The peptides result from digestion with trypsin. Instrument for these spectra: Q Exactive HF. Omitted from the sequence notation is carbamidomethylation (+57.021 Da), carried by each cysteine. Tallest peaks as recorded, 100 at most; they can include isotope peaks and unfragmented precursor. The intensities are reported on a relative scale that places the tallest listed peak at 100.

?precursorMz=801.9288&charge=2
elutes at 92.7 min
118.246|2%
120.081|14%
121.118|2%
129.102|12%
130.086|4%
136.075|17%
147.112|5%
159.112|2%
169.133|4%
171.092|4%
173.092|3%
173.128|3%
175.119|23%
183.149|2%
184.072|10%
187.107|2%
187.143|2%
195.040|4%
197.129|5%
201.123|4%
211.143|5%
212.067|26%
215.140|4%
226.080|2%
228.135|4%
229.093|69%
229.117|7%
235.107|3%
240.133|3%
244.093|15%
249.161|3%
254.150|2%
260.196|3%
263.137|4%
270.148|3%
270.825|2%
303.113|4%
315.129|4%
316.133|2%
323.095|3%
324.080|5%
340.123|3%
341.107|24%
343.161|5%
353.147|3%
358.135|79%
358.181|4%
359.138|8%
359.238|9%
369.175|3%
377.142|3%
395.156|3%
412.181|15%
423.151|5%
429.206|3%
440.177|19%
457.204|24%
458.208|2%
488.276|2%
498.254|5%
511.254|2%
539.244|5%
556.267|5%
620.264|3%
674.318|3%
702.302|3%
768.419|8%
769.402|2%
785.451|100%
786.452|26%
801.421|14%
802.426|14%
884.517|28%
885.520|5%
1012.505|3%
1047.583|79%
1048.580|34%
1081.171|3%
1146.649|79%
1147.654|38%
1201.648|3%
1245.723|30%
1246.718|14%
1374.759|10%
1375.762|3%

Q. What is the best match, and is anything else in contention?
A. NNEVVYVPLSEAIR
P(correct): 99%

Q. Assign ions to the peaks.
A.
785.451,y7
358.135,b3
1146.649,y10
1047.583,y9
229.093,b2
1147.654,y10 isotope
1048.580,y9 isotope
1245.723,y11
884.517,y8
212.067,b2-NH3
786.452,y7 isotope
341.107,b3-NH3
457.204,b4
175.119,y1
440.177,b4-NH3
136.075,imm. Y
244.093,int(NE)
1246.718,y11 isotope
1374.759,y12
359.238,y3
768.419,y7-NH3
359.138,b3 isotope
229.117,int(EV)
343.161,int(NEV)
197.129,int(VP)
539.244,b5-NH3
498.254,int(PLSEA)
211.143,int(PL)
885.520,y8 isotope
556.267,b5
169.133,int(VP-CO)
201.123,int(LS)
263.137,int(VY)
429.206,a4
702.302,b6-NH3
1375.762,y12 isotope
340.123,b3-H2O
173.128,int(LS-CO)
183.149,int(PL-CO)
226.080,int(NE-H2O)
458.208,b4 isotope
488.276,y4